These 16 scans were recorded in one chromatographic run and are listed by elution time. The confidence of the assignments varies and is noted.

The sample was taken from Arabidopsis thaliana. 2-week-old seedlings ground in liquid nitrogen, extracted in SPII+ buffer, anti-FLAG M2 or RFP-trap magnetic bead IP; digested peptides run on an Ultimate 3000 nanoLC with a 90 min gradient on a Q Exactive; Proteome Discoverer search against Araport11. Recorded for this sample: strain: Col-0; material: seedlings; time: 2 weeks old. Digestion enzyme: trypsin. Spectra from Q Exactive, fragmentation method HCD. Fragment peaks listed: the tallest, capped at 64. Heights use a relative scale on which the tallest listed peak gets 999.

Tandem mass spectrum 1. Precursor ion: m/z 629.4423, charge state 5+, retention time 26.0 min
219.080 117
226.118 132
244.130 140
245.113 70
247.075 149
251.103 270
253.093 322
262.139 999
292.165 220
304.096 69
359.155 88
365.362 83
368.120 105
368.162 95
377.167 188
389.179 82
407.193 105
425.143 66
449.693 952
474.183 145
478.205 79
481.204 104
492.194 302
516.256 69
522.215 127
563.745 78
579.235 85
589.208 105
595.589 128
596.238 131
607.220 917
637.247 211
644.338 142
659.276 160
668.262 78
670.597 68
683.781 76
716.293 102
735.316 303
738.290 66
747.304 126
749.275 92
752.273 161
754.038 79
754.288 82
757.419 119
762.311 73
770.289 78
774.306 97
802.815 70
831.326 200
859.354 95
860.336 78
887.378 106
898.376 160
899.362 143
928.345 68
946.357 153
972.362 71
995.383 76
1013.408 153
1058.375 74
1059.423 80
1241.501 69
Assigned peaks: no assignments
Matches: unidentified
Measured neutral mass: 3142.175 Da

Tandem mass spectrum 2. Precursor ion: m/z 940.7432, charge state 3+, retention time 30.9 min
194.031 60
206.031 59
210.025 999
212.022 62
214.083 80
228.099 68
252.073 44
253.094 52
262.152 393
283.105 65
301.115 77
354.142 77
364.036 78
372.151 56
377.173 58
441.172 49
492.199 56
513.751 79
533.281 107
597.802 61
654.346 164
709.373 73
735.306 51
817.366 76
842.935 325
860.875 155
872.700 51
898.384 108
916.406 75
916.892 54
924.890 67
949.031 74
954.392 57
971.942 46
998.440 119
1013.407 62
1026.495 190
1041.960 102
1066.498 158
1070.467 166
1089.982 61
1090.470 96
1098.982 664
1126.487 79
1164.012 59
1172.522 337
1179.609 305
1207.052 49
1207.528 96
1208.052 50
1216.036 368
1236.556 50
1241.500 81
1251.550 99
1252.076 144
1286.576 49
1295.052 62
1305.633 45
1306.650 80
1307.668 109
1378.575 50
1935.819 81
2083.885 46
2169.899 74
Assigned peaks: y(2) at 262.152 | y(3) at 377.173 | y(4) at 533.281 | y(8) at 1026.495 | y(8)^2+ at 513.751 | y(14)^2+ at 817.366 | y(15)^2+ at 860.875 | y(17)^2+ at 998.440 | y(18)^2+ at 1041.960 | y(19)^2+ at 1070.467 | y(20)^2+ at 1098.982 | y(21)^2+ at 1172.522 | y(22)^2+ at 1216.036 | y(23)^2+ at 1251.550 | y(24)^2+ at 1295.052 | y(16)-17^2+ at 916.406 | y(20)-18^2+ at 1089.982 | y(20)-17^2+ at 1090.470 | y(21)-17^2+ at 1164.012 | y(22)-17^2+ at 1207.528 | y(24)-17^2+ at 1286.576 | b(3)-18 at 214.083 | b(4)-18 at 301.115 | b(5)-18 at 372.151 | b(11)-18 at 954.392
Matches:
  SGSSASFGGSFQSGSSNFDSYKDRDSR: 99%
Formula: C116H170N36O47; Backbone bonds with an ion: 14 of 26; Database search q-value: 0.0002; Measured neutral mass: 2819.208 Da

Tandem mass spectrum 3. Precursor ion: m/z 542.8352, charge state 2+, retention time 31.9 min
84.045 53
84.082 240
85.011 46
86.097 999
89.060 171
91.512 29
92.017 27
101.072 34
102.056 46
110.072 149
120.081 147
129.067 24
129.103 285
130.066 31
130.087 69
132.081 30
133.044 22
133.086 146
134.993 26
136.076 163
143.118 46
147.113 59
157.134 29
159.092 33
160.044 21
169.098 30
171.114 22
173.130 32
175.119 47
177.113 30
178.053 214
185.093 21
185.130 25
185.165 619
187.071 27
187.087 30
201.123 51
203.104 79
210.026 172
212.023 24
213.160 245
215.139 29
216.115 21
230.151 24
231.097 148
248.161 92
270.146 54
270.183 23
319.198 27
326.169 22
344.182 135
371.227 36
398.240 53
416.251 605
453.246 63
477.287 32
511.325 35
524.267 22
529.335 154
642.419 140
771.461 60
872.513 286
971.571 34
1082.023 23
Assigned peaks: y(1) at 147.113 | y(2) at 248.161 | y(3) at 319.198 | y(4) at 416.251 | y(5) at 529.335 | y(6) at 642.419 | y(7) at 771.461 | y(8) at 872.513 | y(9) at 971.571 | b(2) at 213.160 | y(1)-18 at 129.103 | y(1)-17 at 130.087 | y(2)-18 at 230.151 | y(4)-18 at 398.240 | y(5)-18 at 511.325 | y(9)-18^2+ at 477.287 | a(2) at 185.165 | int. PA at 169.098 | int. VT-28 at 173.130 | int. VT at 201.123 | int. TE-28 at 203.104 | int. TE at 231.097 | int. PAT at 270.146 | int. TEI-18 at 326.169 | int. TEI at 344.182 | imm E-18 at 84.045 | imm K-17 at 84.082 | imm L/I at 86.097 | imm E at 102.056
Matches:
  IVTEILPATK: 99%
Formula: C50H89N11O15; Backbone bonds with an ion: 9 of 9; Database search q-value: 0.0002; Measured neutral mass: 1083.656 Da

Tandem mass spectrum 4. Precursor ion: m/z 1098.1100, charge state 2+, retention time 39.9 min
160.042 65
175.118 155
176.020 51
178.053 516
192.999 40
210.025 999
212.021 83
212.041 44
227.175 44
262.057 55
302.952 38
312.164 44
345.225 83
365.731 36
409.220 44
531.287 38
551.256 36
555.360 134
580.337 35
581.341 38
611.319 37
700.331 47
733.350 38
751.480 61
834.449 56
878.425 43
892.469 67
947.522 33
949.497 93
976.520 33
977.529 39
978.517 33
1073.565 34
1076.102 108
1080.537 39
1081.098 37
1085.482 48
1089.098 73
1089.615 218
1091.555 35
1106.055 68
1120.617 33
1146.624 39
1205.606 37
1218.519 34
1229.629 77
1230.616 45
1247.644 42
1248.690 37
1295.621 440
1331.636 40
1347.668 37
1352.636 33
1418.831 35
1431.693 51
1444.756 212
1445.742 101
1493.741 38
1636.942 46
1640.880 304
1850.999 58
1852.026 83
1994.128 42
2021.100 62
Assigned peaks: y(1) at 175.118 | y(3) at 345.225 | y(5) at 531.287 | y(8) at 834.449 | y(9) at 947.522 | y(11) at 1146.624 | y(14) at 1444.756 | y(16) at 1640.880 | b(2) at 227.175 | b(5) at 555.360 | b(7) at 751.480 | b(12) at 1248.690 | b(14) at 1418.831 | b(18) at 1850.999 | b(20) at 2021.100 | y(19)-17^2+ at 976.520 | p-18^2+ at 1089.098 | p-17^2+ at 1089.615
Matches:
  LLTARPVPNSAQLGFVGEVAR: 90%
Formula: C98H163N29O28; Backbone bonds with an ion: 10 of 20; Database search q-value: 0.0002; Measured neutral mass: 2194.205 Da

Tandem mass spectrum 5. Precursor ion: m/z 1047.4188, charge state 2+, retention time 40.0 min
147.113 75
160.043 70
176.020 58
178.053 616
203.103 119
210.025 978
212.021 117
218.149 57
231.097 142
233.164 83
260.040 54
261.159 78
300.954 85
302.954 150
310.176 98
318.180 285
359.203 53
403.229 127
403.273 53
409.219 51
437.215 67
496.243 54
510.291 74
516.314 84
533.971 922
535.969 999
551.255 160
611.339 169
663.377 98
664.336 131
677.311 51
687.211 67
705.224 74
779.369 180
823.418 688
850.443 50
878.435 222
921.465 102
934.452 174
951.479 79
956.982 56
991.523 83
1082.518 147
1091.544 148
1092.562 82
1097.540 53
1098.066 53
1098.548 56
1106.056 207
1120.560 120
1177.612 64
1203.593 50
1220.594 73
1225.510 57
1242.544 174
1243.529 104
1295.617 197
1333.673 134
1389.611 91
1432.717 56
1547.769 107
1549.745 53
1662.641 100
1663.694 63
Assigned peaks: y(1) at 147.113 | y(2) at 310.176 | y(4) at 510.291 | y(5) at 611.339 | y(7) at 823.418 | y(8) at 951.479 | y(9) at 1082.518 | y(10) at 1242.544 | y(11) at 1389.611 | b(2) at 231.097 | b(6) at 705.224 | y(8)-17 at 934.452 | y(10)-17 at 1225.510 | b(6)-18 at 687.211 | a(2) at 203.103 | int. PDTSLY at 677.311
Matches:
  TEEDDDFC(cam)MQPDTSLYK: 99%
Formula: C87H128N20O36S2; Backbone bonds with an ion: 10 of 16; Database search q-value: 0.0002; Measured neutral mass: 2092.823 Da

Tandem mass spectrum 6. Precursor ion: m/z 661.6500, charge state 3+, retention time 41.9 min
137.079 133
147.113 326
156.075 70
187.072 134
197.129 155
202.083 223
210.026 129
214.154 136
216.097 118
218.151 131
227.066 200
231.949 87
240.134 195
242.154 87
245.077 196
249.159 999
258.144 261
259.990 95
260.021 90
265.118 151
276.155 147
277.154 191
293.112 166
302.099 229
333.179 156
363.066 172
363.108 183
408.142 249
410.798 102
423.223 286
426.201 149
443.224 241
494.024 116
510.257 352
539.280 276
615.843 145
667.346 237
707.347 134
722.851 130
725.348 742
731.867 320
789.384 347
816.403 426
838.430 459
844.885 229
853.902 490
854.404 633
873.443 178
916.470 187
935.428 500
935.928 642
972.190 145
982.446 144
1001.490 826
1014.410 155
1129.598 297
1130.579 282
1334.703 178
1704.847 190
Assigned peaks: y(1) at 147.113 | y(2) at 276.155 | y(3) at 423.223 | y(4) at 510.257 | y(6) at 725.348 | y(7) at 838.430 | y(8) at 1001.490 | y(9) at 1129.598 | y(11)^2+ at 667.346 | y(12)^2+ at 731.867 | y(13)^2+ at 789.384 | y(14)^2+ at 853.902 | y(15)^2+ at 935.428 | b(2) at 277.154 | b(8) at 982.446 | b(14)^2+ at 854.404 | y(2)-18 at 258.144 | y(6)-18 at 707.347 | y(12)-18^2+ at 722.851 | y(14)-18^2+ at 844.885 | a(2) at 249.159 | int. EG at 187.072 | int. SQ at 216.097 | int. ED-18 at 227.066 | int. ED at 245.077 | int. YE-28 at 265.118 | int. YE at 293.112 | int. DEG at 302.099 | int. YED at 408.142 | y(15)^2+ isotope at 935.928
Matches:
  IYEDEGFKYISQSFEK: 99%
Formula: C92H131N19O30; Backbone bonds with an ion: 13 of 15; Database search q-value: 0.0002; Measured neutral mass: 1981.928 Da

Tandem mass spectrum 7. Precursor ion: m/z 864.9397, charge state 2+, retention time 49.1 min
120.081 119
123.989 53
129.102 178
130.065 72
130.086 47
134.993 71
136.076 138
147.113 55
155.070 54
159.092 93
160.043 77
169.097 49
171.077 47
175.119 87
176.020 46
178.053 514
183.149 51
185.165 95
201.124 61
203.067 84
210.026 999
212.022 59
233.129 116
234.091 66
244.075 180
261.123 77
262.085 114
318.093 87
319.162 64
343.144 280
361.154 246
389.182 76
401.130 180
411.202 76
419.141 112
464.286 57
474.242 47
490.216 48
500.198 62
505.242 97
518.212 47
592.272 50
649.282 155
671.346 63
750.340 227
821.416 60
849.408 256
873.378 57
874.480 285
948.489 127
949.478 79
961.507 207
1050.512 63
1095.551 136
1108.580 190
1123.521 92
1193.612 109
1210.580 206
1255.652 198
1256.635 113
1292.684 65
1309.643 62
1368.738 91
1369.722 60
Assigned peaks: no assignments
Matches: unidentified
Measured neutral mass: 1727.865 Da

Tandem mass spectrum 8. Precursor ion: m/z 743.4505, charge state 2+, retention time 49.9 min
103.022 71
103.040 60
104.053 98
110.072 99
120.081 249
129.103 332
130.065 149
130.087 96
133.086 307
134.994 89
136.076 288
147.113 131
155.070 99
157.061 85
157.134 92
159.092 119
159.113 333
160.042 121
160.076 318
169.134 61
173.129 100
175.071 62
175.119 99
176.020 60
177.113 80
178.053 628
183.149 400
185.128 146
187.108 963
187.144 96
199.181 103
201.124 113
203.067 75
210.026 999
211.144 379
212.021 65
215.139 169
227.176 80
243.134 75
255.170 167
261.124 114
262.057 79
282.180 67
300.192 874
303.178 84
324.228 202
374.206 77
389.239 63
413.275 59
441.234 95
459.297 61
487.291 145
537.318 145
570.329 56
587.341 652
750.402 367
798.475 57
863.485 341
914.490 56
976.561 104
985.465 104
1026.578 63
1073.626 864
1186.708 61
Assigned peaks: y(1) at 147.113 | y(3) at 389.239 | y(5) at 587.341 | y(6) at 750.402 | y(7) at 863.485 | y(8) at 976.561 | y(9) at 1073.626 | y(9)^2+ at 537.318 | y(10) at 1186.708 | b(2) at 187.108 | b(3) at 300.192 | b(4) at 413.275 | y(1)-18 at 129.103 | y(1)-17 at 130.087 | b(3)-18 at 282.180 | a(2) at 159.113 | int. LP-28 at 183.149 | int. TL-28 at 187.144 | int. IL-28 at 199.181 | int. LP at 211.144 | int. TL at 215.139 | int. IL at 227.176 | int. LE at 243.134 | int. YP at 261.124 | int. ILP at 324.228 | int. IYP at 374.206 | int. PTLE at 441.234 | int. PIIY at 487.291 | imm Y at 136.076
Matches:
  SVILPIIYPTLEK: 99%
Formula: C72H120N14O19; Backbone bonds with an ion: 9 of 12; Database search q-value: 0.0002; Measured neutral mass: 1484.886 Da

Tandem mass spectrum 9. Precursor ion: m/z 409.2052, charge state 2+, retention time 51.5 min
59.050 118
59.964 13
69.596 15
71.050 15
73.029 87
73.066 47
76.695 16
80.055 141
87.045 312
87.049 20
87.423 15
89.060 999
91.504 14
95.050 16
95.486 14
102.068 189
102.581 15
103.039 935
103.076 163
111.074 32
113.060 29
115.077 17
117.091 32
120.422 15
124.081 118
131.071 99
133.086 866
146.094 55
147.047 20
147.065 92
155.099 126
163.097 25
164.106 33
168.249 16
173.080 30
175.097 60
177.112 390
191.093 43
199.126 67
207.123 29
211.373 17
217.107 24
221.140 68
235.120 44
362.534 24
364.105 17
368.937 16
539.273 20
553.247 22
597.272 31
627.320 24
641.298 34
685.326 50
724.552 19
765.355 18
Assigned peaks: no assignments
Matches: none found
Measured neutral mass: 816.396 Da

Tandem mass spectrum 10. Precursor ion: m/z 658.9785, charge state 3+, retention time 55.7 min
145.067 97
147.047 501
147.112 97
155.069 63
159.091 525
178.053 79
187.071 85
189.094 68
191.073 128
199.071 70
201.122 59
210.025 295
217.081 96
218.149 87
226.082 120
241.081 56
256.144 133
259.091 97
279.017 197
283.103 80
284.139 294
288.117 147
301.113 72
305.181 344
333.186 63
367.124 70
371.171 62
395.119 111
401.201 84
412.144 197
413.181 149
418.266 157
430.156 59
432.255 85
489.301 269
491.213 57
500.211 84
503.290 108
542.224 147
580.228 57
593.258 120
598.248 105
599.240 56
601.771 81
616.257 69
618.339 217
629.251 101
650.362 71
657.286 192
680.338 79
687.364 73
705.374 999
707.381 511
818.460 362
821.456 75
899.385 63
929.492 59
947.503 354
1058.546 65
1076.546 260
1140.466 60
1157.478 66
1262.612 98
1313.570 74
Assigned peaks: y(1) at 147.112 | y(2) at 218.149 | y(3) at 305.181 | y(4) at 418.266 | y(5) at 489.301 | y(6) at 618.339 | y(7) at 705.374 | y(8) at 818.460 | y(9) at 947.503 | y(10) at 1076.546 | y(11) at 1262.612 | y(12)^2+ at 680.338 | b(3) at 301.113 | b(4) at 430.156 | b(6) at 616.257 | b(8) at 899.385 | b(10) at 1157.478 | y(2)-17 at 201.122 | y(7)-18 at 687.364 | y(9)-18 at 929.492 | y(10)-18 at 1058.546 | b(2)-18 at 226.082 | b(3)-18 at 283.103 | b(4)-18 at 412.144 | b(6)-18 at 598.248 | int. GE at 187.071 | int. SE-18 at 199.071 | int. SE at 217.081 | int. EE-18 at 241.081 | int. PW-28 at 256.144 | int. EE at 259.091 | int. PW at 284.139 | int. SEA at 288.117 | int. SPW at 371.171 | int. LSEA at 401.201 | int. PWE at 413.181 | int. SPWE at 500.211 | int. PWEE at 542.224 | imm W at 159.091
Matches:
  ENGEVSPWEELSEALSAK: 99%
Formula: C85H131N21O33; Backbone bonds with an ion: 14 of 17; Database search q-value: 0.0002; Measured neutral mass: 1973.914 Da

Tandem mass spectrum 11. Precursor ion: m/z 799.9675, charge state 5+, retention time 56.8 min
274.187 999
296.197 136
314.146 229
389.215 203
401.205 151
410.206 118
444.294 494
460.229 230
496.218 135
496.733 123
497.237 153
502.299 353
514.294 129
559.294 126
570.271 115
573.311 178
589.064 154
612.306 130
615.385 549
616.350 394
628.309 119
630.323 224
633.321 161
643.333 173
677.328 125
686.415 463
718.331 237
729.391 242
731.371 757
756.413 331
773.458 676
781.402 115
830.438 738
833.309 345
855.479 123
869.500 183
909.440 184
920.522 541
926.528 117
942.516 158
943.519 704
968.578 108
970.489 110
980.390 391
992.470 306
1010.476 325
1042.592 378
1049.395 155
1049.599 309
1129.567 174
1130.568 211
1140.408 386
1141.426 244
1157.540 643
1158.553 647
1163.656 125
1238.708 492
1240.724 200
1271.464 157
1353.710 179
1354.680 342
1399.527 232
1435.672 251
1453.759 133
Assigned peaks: y(2) at 274.187 | y(3) at 389.215 | y(4) at 502.299 | y(5) at 615.385 | y(6) at 686.415 | y(7) at 773.458 | y(8) at 920.522 | b(7) at 833.309 | b(8) at 980.390 | b(9) at 1140.408 | b(10) at 1271.464 | b(11) at 1399.527 | y(7)-17 at 756.413 | y(10)-17^2+ at 573.311 | y(24)-17^2+ at 1354.680
Matches:
  KTEEDDDFC(cam)MQPDTSLYKEDGSLEIEFSALLDVR: 90%
Formula: C171H263N41O65S2; Backbone bonds with an ion: 12 of 33; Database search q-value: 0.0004; Measured neutral mass: 3994.801 Da
Probably mixed in: RMPTFFETFPVVLVDGDGIVR [z=3] - y(4) at 444.294 | b(5) at 633.321 | y(7) at 731.371 | y(8) at 830.438 | y(9) at 943.519 | b(8) at 1010.476 | y(10) at 1042.592 | b(9) at 1157.540 | y(12) at 1238.708

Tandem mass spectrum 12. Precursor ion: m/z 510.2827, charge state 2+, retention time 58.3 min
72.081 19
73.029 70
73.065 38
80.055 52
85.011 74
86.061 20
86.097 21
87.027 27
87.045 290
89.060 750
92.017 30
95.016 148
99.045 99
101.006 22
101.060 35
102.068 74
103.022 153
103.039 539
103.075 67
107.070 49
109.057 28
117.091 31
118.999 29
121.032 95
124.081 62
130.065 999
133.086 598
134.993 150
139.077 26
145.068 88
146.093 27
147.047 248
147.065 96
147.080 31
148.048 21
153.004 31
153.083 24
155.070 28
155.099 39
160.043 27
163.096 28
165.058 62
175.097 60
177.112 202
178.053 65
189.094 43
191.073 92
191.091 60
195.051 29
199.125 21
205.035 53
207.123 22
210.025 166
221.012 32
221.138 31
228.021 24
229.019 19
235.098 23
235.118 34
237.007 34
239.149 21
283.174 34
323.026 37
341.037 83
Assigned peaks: no assignments
Matches: not identified
Measured neutral mass: 1018.551 Da

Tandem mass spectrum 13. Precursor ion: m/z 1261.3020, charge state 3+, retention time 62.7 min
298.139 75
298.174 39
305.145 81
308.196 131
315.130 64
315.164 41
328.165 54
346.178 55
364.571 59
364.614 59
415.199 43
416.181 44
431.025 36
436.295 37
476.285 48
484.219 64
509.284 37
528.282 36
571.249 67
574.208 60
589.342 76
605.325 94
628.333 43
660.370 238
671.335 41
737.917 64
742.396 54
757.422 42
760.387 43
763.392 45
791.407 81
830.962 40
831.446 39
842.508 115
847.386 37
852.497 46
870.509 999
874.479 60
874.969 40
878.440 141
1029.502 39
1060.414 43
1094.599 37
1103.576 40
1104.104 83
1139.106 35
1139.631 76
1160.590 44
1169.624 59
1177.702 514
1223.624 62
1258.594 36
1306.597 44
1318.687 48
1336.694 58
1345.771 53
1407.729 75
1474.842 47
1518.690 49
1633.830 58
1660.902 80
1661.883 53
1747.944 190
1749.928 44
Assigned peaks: y(4) at 305.145 | y(9) at 760.387 | b(5) at 589.342 | b(6) at 660.370 | b(7) at 757.422 | b(8) at 870.509 | b(11) at 1177.702 | b(13) at 1345.771 | b(14) at 1474.842 | b(14)^2+ at 737.917 | b(15) at 1660.902 | b(15)^2+ at 830.962 | b(16) at 1747.944 | b(16)^2+ at 874.479 | b(21)^2+ at 1139.106 | y(8)-18 at 671.335 | b(8)-18 at 852.497 | b(20)-18^2+ at 1094.599 | a(8) at 842.508 | int. PAE at 298.139 | int. PTV at 298.174 | int. PLP at 308.196 | int. AAGD at 315.130 | int. AATA at 315.164 | int. PFT-18 at 328.165 | int. PFT at 346.178 | int. PPLPA at 476.285 | int. PAEW at 484.219 | int. PAEWS at 571.249
Matches:
  KPTVYAPLPPLPAEWSPFTLASDDGGAATAAGDLVSGAA: 90%
Formula: C172H261N41O55; Backbone bonds with an ion: 12 of 38; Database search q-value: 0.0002; Measured neutral mass: 3780.884 Da

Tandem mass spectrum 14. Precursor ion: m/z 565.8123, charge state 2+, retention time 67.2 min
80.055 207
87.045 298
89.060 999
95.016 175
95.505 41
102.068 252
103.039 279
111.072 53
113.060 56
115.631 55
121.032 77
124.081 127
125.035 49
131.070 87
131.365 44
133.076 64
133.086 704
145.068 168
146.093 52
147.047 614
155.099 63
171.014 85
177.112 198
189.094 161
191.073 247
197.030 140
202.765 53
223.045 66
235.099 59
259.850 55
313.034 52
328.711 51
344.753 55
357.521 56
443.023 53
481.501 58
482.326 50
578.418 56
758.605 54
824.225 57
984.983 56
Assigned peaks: no assignments
Matches: no reliable match
Measured neutral mass: 1129.610 Da

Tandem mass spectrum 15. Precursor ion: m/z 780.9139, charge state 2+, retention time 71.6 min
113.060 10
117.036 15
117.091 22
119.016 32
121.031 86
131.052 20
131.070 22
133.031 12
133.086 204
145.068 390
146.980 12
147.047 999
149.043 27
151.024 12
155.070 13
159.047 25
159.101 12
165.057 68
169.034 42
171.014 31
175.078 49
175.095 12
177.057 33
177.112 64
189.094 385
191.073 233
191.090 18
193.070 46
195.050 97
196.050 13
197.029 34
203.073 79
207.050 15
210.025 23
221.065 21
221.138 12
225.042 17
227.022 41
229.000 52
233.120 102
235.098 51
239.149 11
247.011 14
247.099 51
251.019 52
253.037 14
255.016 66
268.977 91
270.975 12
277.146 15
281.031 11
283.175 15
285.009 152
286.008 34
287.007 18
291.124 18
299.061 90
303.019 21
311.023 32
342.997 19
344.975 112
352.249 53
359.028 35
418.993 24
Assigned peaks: no assignments
Matches: no peptide assigned
Measured neutral mass: 1559.813 Da

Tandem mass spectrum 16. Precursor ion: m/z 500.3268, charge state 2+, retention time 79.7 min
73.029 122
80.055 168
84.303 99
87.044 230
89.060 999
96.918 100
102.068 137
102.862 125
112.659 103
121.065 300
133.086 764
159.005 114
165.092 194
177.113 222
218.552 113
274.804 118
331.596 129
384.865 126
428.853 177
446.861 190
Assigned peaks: no assignments
Matches: unidentified
Measured neutral mass: 998.639 Da